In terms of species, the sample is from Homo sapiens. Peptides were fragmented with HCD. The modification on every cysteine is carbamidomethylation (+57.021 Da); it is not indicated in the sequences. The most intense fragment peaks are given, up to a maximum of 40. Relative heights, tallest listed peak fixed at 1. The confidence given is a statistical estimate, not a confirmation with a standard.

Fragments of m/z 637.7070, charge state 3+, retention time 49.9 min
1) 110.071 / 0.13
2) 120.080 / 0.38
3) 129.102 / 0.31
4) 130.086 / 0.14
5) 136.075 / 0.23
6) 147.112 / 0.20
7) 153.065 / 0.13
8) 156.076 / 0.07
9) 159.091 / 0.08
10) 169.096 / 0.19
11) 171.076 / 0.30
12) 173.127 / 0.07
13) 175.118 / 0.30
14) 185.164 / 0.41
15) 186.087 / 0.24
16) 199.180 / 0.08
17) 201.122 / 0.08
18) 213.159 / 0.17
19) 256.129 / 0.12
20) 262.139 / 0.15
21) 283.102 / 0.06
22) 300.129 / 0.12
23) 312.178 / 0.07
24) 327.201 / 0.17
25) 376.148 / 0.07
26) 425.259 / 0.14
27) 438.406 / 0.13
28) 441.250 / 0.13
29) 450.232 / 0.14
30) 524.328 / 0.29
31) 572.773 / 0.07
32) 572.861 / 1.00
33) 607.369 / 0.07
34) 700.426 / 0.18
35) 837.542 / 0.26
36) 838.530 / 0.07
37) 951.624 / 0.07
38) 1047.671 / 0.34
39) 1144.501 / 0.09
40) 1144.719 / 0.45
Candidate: VINANPASPPLSLLVLHR [near certain, 99%]
Elemental formula: C87H147N25O23
Calculated monoisotopic mass: 1910.1102 Da
Mass error: -5.7 ppm
Backbone bonds with an ion: 10 of 17
Source protein: Aminoacyl tRNA synthase complex-interacting multifunctional protein 2 (AIMP2, Q13155)
Residues whose order the peaks leave open: V1-I2, A4-N5, P6-S8, P10-L11, S12-L14
Peaks accounted for:
  110.071 immonium H
  169.096 int. PA
  173.127 int. LS-CO
  175.118 y1
  185.164 a2
  186.087 int. NA
  201.122 int. LS
  213.159 b2
  256.129 int. PAS
  300.129 int. NAN
  312.178 y2
  327.201 b3
  425.259 y3
  450.232 int. PASPP
  524.328 y4
  572.861 y10++
  607.369 y11-H2O++
  700.426 y13++
  837.542 y7
  1047.671 y9
  1144.719 y10